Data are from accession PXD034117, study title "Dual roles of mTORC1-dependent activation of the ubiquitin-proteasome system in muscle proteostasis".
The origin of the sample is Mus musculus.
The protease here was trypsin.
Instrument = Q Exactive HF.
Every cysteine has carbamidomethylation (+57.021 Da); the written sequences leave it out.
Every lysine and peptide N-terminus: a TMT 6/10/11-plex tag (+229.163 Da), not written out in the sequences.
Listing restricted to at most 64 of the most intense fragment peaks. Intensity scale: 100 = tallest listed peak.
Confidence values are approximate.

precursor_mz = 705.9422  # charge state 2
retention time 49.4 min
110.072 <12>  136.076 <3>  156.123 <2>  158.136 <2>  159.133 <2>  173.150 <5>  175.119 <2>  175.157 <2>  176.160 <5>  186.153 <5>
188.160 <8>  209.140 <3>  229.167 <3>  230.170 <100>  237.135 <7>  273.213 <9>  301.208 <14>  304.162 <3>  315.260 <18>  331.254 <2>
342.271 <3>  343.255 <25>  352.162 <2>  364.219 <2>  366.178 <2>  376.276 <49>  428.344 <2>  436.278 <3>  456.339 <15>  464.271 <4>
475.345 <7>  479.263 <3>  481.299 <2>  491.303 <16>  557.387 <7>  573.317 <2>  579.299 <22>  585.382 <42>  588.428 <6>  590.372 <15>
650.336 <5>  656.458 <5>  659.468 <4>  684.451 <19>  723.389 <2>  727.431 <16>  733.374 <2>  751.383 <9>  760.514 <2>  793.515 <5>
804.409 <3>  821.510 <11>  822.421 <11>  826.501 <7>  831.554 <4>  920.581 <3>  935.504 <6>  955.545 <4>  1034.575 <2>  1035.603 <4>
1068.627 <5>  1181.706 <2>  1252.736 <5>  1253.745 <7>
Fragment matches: 110.072 imm. H, 209.140 int(VH-28), 230.170 whole tag, 237.135 int(VH), 315.260 a1, 343.255 b1, 352.162 int(HVD), 364.219 y4^2, 366.178 int(EVH), 376.276 y1, 428.344 a2, 456.339 b2, 479.263 int(LEVH), 491.303 y2, 557.387 a3, 585.382 b3, 590.372 y3, 656.458 a4, 684.451 b4, 727.431 y4, 793.515 a5, 821.510 b5, 826.501 y5, 920.581 b6, 955.545 y6, 1035.603 b7, 1068.627 y7
Peptide candidates:
1. ILEVHVDK, 99%
Modifications: only the fixed ones; Chemical formula: C59[13C]8H113N13[15N]2O17; Error: +3.6 ppm; Intensity explained: 69%; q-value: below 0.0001; Protein match: DnaJ homolog subfamily A member 2 (Dnaja2, Q9QYJ0); Residues: 216-223; Protein's organism: Mus musculus; Neutral mass: 1409.870 Da